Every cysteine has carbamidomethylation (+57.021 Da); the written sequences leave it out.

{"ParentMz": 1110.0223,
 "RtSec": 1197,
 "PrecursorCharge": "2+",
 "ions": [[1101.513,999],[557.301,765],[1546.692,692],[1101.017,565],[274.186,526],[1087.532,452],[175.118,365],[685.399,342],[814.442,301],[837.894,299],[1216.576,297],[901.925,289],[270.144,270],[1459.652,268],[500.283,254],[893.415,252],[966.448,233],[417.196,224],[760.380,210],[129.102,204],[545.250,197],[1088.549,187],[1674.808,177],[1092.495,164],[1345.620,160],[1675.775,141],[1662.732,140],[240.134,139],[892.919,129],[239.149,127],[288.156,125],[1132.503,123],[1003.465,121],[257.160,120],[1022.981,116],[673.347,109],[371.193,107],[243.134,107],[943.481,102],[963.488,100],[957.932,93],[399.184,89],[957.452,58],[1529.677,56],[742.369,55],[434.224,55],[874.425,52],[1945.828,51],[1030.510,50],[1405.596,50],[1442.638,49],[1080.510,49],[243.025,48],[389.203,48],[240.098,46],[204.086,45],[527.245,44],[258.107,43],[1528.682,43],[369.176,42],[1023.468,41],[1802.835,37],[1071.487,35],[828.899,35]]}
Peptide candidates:
1) SSIEQKSNEEGSEEKGPEVR	near certain
Modifications: none; Calculated monoisotopic mass: 2218.0349 Da; Precursor error: -2.2 ppm; Share of listed intensity explained: 87%; Bonds covered: 16 of 19; Protein: 14-3-3 protein sigma (SFN, P31947); Measured neutral mass: 2218.030 Da; Residues whose order the peaks leave open: S1-I3, P17-E18
Fragment assignments: 175.118 = y1 | 240.098 = internal-EQ-H2O | 243.134 = internal-IE | 257.160 = y2-NH3 | 258.107 = internal-EQ | 270.144 = b3-H2O | 274.186 = y2 | 288.156 = b3 | 371.193 = internal-IEQ | 389.203 = a4 | 399.184 = b4-H2O | 417.196 = b4 | 500.283 = y4 | 527.245 = b5-H2O | 545.250 = b5 | 557.301 = y5 | 673.347 = b6 | 685.399 = y6 | 742.369 = b7-H2O | 760.380 = b7 | 814.442 = y7 | 828.899 = y15-H2O++ | 837.894 = y15++ | 874.425 = b8 | 892.919 = y16-H2O++ | 893.415 = y16-NH3++ | 901.925 = y16++ | 943.481 = y8 | 957.452 = y17-H2O++ | 957.932 = y17-NH3++ | 966.448 = y17++ | 1003.465 = b9 | 1030.510 = y9 | 1087.532 = y10 | 1101.017 = precursor-H2O++ | 1101.513 = precursor-NH3++ | 1132.503 = b10 | 1216.576 = y11 | 1345.620 = y12 | 1405.596 = b13 | 1442.638 = y13-NH3 | 1459.652 = y13 | 1528.682 = y14-H2O | 1529.677 = y14-NH3 | 1546.692 = y14 | 1662.732 = b15 | 1674.808 = y15 | 1802.835 = y16 | 1945.828 = b18

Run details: Organism(s): Homo sapiens. Experimental condition: material: cell lysate; method: SILAC, Q Exactive; silac pair: MCF-10A vs MCF-7. Peptide fragmentation: HCD.